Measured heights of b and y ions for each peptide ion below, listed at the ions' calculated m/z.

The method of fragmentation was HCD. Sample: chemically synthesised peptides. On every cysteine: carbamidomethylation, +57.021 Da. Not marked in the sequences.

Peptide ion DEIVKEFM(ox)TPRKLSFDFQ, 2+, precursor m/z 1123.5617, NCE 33
- mz: 147.076 int: 12 assignment: y1
- mz: 245.077 int: 100 assignment: b2
- mz: 294.145 int: 10 assignment: y2
- mz: 358.161 int: 93 assignment: b3
- mz: 409.172 int: 2 assignment: y3
- mz: 457.229 int: 20 assignment: b4
- mz: 585.324 int: 2 assignment: b5
- mz: 714.367 int: 27 assignment: b6
- mz: 831.403 int: 2 assignment: y13++
- mz: 861.435 int: 5 assignment: b7
- mz: 884.451 int: 4 assignment: y7
- mz: 895.451 int: 10 assignment: y14++
- mz: 919.479 int: 2 assignment: b15++
- mz: 944.985 int: 17 assignment: y15++
- mz: 976.993 int: 13 assignment: b16++
- mz: 1001.527 int: 4 assignment: y16++
- mz: 1050.527 int: 6 assignment: b17++
- mz: 1066.048 int: 3 assignment: y17++
- mz: 1137.605 int: 24 assignment: y9
- mz: 1238.653 int: 8 assignment: y10
- mz: 1532.757 int: 2 assignment: y12

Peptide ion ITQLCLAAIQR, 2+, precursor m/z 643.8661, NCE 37
- mz: 175.119 int: 22 assignment: y1
- mz: 215.139 int: 8 assignment: b2
- mz: 303.178 int: 12 assignment: y2
- mz: 343.198 int: 14 assignment: b3
- mz: 416.262 int: 12 assignment: y3
- mz: 456.282 int: 3 assignment: b4
- mz: 487.299 int: 30 assignment: y4
- mz: 558.336 int: 57 assignment: y5
- mz: 616.312 int: 1 assignment: b5
- mz: 671.420 int: 47 assignment: y6
- mz: 831.451 int: 100 assignment: y7
- mz: 944.535 int: 69 assignment: y8
- mz: 1072.593 int: 22 assignment: y9
- mz: 1173.641 int: 8 assignment: y10

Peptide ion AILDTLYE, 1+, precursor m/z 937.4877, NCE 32
- mz: 148.060 int: 2 assignment: y1
- mz: 185.128 int: 51 assignment: b2
- mz: 298.213 int: 35 assignment: b3
- mz: 311.124 int: 51 assignment: y2
- mz: 413.239 int: 24 assignment: b4
- mz: 424.208 int: 3 assignment: y3
- mz: 514.287 int: 100 assignment: b5
- mz: 627.371 int: 18 assignment: b6
- mz: 790.435 int: 3 assignment: b7

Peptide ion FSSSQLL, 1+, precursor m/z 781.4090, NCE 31
- mz: 132.102 int: 15 assignment: y1
- mz: 235.108 int: 23 assignment: b2
- mz: 245.186 int: 11 assignment: y2
- mz: 322.140 int: 10 assignment: b3
- mz: 373.245 int: 26 assignment: y3
- mz: 409.172 int: 11 assignment: b4
- mz: 460.277 int: 10 assignment: y4
- mz: 537.230 int: 93 assignment: b5
- mz: 547.309 int: 6 assignment: y5
- mz: 634.341 int: 4 assignment: y6
- mz: 650.314 int: 100 assignment: b6

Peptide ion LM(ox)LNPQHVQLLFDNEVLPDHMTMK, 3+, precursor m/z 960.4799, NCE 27
- mz: 147.113 int: 8 assignment: y1
- mz: 261.127 int: 34 assignment: b2
- mz: 374.211 int: 11 assignment: b3
- mz: 379.201 int: 8 assignment: y3
- mz: 430.194 int: 5 assignment: y7++
- mz: 486.736 int: 7 assignment: y8++
- mz: 488.254 int: 13 assignment: b4
- mz: 510.241 int: 5 assignment: y4
- mz: 539.279 int: 27 assignment: b9++
- mz: 595.821 int: 30 assignment: b10++
- mz: 647.300 int: 15 assignment: y5
- mz: 652.363 int: 16 assignment: b11++
- mz: 657.813 int: 5 assignment: y11++
- mz: 783.411 int: 6 assignment: b13++
- mz: 788.860 int: 7 assignment: y13++
- mz: 840.432 int: 13 assignment: b14++
- mz: 845.402 int: 7 assignment: y14++
- mz: 850.424 int: 6 assignment: b7
- mz: 859.380 int: 100 assignment: y7
- mz: 904.954 int: 20 assignment: b15++
- mz: 949.492 int: 16 assignment: b8
- mz: 954.488 int: 18 assignment: b16++
- mz: 972.464 int: 47 assignment: y8
- mz: 1071.533 int: 25 assignment: y9
- mz: 1077.551 int: 16 assignment: b9
- mz: 1190.635 int: 17 assignment: b10
- mz: 1196.593 int: 15 assignment: y20++
- mz: 1200.575 int: 5 assignment: y10
- mz: 1253.615 int: 5 assignment: y21++
- mz: 1301.643 int: 6 assignment: b22++
- mz: 1303.719 int: 13 assignment: b11
- mz: 1314.618 int: 6 assignment: y11
- mz: 1429.645 int: 13 assignment: y12
- mz: 1450.787 int: 5 assignment: b12
- mz: 1576.713 int: 8 assignment: y13

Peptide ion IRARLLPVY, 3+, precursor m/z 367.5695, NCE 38
- mz: 182.081 int: 65 assignment: y1
- mz: 249.169 int: 100 assignment: b4++
- mz: 270.192 int: 5 assignment: b2
- mz: 305.711 int: 48 assignment: b5++
- mz: 341.230 int: 2 assignment: b3
- mz: 362.253 int: 78 assignment: b6++
- mz: 410.779 int: 43 assignment: b7++
- mz: 460.314 int: 4 assignment: b8++
- mz: 497.331 int: 7 assignment: b4
- mz: 610.415 int: 7 assignment: b5
- mz: 723.499 int: 3 assignment: b6
- mz: 820.552 int: 9 assignment: b7

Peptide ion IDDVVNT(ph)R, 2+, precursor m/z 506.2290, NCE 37
- mz: 175.119 int: 83 assignment: y1
- mz: 229.118 int: 57 assignment: b2
- mz: 344.145 int: 100 assignment: b3
- mz: 470.176 int: 8 assignment: y3
- mz: 569.244 int: 45 assignment: y4
- mz: 668.313 int: 30 assignment: y5
- mz: 783.340 int: 46 assignment: y6
- mz: 898.367 int: 54 assignment: y7

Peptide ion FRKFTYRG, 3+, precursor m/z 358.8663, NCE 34
- mz: 216.640 int: 4 assignment: b3++
- mz: 232.140 int: 14 assignment: y2
- mz: 290.174 int: 12 assignment: b4++
- mz: 304.177 int: 29 assignment: b2
- mz: 395.204 int: 84 assignment: y3
- mz: 432.272 int: 48 assignment: b3
- mz: 464.262 int: 14 assignment: y7++
- mz: 496.251 int: 100 assignment: y4
- mz: 579.340 int: 2 assignment: b4
- mz: 643.320 int: 14 assignment: y5
- mz: 771.415 int: 2 assignment: y6